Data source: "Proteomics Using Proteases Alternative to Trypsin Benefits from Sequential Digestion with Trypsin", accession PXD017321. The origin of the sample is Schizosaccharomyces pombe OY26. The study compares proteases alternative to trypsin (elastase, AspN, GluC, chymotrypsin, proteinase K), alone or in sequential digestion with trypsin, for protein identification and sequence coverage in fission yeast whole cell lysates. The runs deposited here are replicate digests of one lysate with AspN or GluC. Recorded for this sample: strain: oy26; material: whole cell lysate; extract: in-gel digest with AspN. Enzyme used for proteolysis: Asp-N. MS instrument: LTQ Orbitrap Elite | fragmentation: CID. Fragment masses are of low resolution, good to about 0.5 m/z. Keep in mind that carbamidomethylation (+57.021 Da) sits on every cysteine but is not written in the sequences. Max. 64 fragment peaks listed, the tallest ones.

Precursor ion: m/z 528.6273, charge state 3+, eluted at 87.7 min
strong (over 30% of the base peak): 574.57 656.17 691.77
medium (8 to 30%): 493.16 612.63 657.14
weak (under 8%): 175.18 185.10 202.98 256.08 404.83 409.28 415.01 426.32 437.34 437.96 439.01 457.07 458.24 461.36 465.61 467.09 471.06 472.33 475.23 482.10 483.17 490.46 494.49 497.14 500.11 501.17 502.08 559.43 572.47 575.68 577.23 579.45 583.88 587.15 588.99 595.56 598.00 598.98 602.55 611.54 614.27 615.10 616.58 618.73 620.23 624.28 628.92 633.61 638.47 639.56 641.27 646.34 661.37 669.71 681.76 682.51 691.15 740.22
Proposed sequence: DSAYILLYKAKDIA (confidence 99%)
Mods: none
Monoisotopic mass: 1582.8607 Da
Share of listed intensity explained: 49%
Bonds covered: 2 of 13
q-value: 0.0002
Source protein: Ubiquitin carboxyl-terminal hydrolase 6 (ubp6, Q92353)
Residues: 455-468
Peak annotations: y_10++ 574.57, y_11++ +Y 656.17, b_13-H2O+++ 493.16, y_12++ or b_12++ 691.77